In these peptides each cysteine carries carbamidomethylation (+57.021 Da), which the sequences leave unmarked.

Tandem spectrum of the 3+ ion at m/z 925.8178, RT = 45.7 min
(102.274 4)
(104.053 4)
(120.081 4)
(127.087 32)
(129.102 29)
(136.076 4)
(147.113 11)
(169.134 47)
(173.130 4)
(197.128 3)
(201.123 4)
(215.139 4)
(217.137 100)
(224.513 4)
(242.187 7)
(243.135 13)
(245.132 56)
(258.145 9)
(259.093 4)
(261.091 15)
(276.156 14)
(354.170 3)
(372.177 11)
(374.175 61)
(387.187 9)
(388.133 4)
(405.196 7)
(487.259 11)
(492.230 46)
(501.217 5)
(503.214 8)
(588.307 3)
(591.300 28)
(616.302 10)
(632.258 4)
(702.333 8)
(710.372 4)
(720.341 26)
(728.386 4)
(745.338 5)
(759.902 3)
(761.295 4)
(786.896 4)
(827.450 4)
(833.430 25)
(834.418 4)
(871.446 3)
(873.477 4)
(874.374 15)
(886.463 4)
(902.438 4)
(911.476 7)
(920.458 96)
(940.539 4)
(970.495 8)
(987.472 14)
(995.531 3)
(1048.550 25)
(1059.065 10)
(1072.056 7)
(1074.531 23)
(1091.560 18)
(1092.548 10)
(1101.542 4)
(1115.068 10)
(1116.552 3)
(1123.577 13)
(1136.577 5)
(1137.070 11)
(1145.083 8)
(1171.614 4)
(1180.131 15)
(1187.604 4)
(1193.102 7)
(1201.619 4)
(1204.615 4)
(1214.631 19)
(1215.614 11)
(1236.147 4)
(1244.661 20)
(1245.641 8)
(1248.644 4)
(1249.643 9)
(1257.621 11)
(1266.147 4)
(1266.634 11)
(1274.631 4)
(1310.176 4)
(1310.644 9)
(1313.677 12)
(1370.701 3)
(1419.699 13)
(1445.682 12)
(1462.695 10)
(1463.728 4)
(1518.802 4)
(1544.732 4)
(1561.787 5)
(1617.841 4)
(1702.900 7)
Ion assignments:
147.11	y1
276.16	y2
405.20	y3
492.23	y4
591.30	y5
720.34	y6
833.43	y7
920.46	y8
1091.56	y9
1561.79	y14
1145.08	y20^2+
1201.62	y21^2+
1266.15	y22^2+
245.13	b2
374.18	b3
487.26	b4
616.30	b5
745.34	b6
874.37	b7
987.47	b8
1214.63	b10
129.10	y1-H2O
258.15	y2-H2O
387.19	y3-H2O
702.33	y6-H2O
902.44	y8-H2O
1074.53	y9-NH3
1187.60	y10-NH3
1274.63	y11-NH3
886.46	y16-NH3^2+
1072.06	y19-NH3^2+
1136.58	y20-NH3^2+
217.14	a2
588.31	a5
173.13	int(SL-CO)
201.12	int(SL)
215.14	int(EL-CO)
242.19	int(LK)
243.14	int(EL)
259.09	int(EE)
261.09	int(ME)
372.18	int(ELE)
388.13	int(EEE)
501.22	int(ELEE)
503.21	int(MELE)
104.05	imm M
1137.07	y20-NH3^2+ isotope
Possible peptides:
* IMELEEELKVVGNSLK[+43.0058]SLEVSEEK (prob. 60%)
* IMELEEELK[+43.0058]VVGNSLKSLEVSEEK (prob. 25%)
Localization is not certain.

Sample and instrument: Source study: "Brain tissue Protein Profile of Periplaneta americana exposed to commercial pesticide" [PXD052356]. The sample was taken from Periplaneta americana. Sample details: material: brain tissue; treatment: commercial pesticide (Laxman Rekha). Proteins were cut into peptides with trypsin. How were the spectra acquired? On Q Exactive, using HCD.